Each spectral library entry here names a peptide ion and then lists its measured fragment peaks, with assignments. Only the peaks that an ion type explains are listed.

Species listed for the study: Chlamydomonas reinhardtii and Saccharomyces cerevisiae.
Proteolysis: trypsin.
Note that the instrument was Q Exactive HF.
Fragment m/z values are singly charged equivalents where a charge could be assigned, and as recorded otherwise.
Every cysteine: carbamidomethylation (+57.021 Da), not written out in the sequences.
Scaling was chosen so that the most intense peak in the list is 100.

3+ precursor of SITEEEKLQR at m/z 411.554
86.0970 = 44 [immonium L/I]
173.1287 = 100 [a2]
175.1193 = 20 [y1]
201.1237 = 10 [b2]
203.1034 = 25 [internal TE-CO]
231.0969 = 21 [internal TE]
303.1786 = 8 [y2]
416.2618 = 15 [y3]
466.2472 = 6 [y7++]
544.3569 = 12 [y4]
673.3988 = 16 [y5]
784.4305 = 13 [y6-H2O]
802.4402 = 29 [y6]
913.4729 = 12 [y7-H2O]
1032.5319 = 27 [y8]
Confidence: 99%

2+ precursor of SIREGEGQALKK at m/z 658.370
129.1024 = 39 [y1-H2O]
130.0869 = 4 [y1-NH3]
147.1129 = 11 [y1]
173.1284 = 3 [a2]
201.1243 = 1 [b2]
257.1985 = 2 [y2-H2O]
275.2076 = 11 [y2]
357.2232 = 1 [b3]
388.2933 = 2 [y3]
459.3267 = 1 [y4]
644.4191 = 1 [y6]
649.3707 = 1 [parent-H2O++]
672.3285 = 3 [b6]
729.3566 = 1 [b7]
857.4102 = 2 [b8]
900.4551 = 5 [a9]
928.4496 = 22 [b9]
1013.5387 = 14 [a10]
1041.5315 = 28 [b10]
1169.6316 = 7 [b11]
1315.7339 = 100 [parent]
Confidence: 99%

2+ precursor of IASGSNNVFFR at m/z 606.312
86.0970 = 100 [immonium L/I]
120.0812 = 31 [immonium F]
157.1339 = 32 [a2]
159.0774 = 9 [internal AS]
175.1194 = 27 [y1]
185.1288 = 25 [b2]
322.1897 = 9 [y2]
469.2555 = 20 [y3]
568.3240 = 9 [y4]
940.4604 = 13 [y8]
1027.4948 = 39 [y9]
1098.5302 = 13 [y10]
Confidence: 99%

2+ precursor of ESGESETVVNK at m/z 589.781
84.0813 = 49 [immonium K-NH3]
102.0554 = 49 [a1]
129.1024 = 100 [y1-H2O]
130.0868 = 28 [y1-NH3]
147.1130 = 51 [y1]
187.0718 = 58 [internal GE]
189.0868 = 27 [a2]
199.0724 = 38 [b2-H2O]
217.0824 = 24 [b2]
244.1300 = 13 [y2-NH3]
261.1552 = 68 [y2]
274.1034 = 18 [b3]
360.2265 = 55 [y3]
459.2982 = 20 [y4]
560.3402 = 32 [y5]
776.4157 = 52 [y7]
Confidence: 99%

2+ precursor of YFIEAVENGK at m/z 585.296
84.0814 = 24 [immonium K-NH3]
86.0970 = 55 [immonium L/I]
120.0811 = 36 [immonium F]
129.1025 = 49 [y1-H2O]
130.0865 = 8 [y1-NH3]
136.0759 = 84 [immonium Y]
147.1131 = 20 [y1]
283.1443 = 100 [a2]
311.1396 = 43 [b2]
318.1772 = 17 [y3]
447.2184 = 15 [y4]
546.2919 = 12 [y5]
617.3251 = 25 [y6]
728.3571 = 8 [y7-H2O]
746.3696 = 30 [y7]
859.4539 = 27 [y8]
Confidence: 99%